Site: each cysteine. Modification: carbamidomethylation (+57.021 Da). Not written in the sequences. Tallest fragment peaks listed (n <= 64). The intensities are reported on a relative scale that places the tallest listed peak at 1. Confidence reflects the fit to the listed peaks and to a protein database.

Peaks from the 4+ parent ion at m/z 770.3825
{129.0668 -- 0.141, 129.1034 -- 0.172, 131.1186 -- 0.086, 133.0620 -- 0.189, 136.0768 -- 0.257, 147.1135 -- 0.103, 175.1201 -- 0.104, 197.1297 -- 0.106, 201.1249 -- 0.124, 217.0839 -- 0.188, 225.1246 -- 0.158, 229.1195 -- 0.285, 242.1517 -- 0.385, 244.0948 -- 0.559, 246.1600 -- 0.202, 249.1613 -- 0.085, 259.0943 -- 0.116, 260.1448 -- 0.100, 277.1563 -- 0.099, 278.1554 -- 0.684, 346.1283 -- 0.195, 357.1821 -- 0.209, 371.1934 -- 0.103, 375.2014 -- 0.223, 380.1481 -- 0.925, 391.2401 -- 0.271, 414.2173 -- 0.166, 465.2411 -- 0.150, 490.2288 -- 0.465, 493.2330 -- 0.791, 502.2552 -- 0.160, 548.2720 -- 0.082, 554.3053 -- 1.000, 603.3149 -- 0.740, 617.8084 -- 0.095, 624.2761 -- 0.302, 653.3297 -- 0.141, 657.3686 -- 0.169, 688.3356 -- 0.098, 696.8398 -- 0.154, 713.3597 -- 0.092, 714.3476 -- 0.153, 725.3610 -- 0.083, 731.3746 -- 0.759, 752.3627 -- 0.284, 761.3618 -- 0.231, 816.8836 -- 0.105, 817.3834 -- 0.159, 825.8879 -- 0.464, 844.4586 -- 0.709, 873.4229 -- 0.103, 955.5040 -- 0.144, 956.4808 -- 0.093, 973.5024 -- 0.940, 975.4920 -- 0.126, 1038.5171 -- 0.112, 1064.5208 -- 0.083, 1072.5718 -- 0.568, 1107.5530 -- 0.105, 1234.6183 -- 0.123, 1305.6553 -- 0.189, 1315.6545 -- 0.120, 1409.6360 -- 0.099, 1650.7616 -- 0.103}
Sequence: IQEELEHLNQASEEIN(+0.98)QVELQLDEAR
Est. probability: 60%
Not ruled out: IQEELEHLNQASEEINQ(+0.98)VELQLDEAR, 35%
Too few site-determining ions to place the modification firmly.
Source protein: SH3 domain-binding protein 5-like (SH3BP5L, Q7L8J4) | Taxon: Homo sapiens | Observed mass: 3077.501 Da
Peaks accounted for (first sequence): [(973.5024, "y8"), (731.3746, "y6"), (603.3149, "y5"), (844.4586, "y7"), (1072.5718, "y9"), (244.0948, "N(+0.98)Q internal"), (490.2288, "y4"), (825.8879, "b14++"), (242.1517, "b2"), (229.1195, "IN(+0.98) internal"), (752.3627, "b13-H2O++"), (761.3618, "b13++"), (375.2014, "y3"), (357.1821, "y6-H2O++"), (246.1600, "y2"), (346.1283, "SEE internal"), (1305.6553, "b11"), (217.0839, "SE internal"), (414.2173, "y7-NH3++"), (817.3834, "b14-NH3++"), (225.1246, "b2-NH3"), (696.8398, "b12++"), (714.3476, "y6-NH3"), (653.3297, "b11++"), (975.4920, "b8-NH3"), (201.1249, "IN(+0.98)-CO internal"), (1234.6183, "b10"), (1315.6545, "y11"), (259.0943, "EE internal"), (816.8836, "b14-H2O++"), (175.1201, "y1"), (371.1934, "b3"), (1650.7616, "b14"), (873.4229, "b15-H2O++"), (688.3356, "b12-NH3++"), (617.8084, "b10++"), (956.4808, "y8-NH3"), (713.3597, "y6-H2O")]

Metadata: The biological material was derived from Homo sapiens. Proteolysis: trypsin. The data were collected using HCD fragmentation.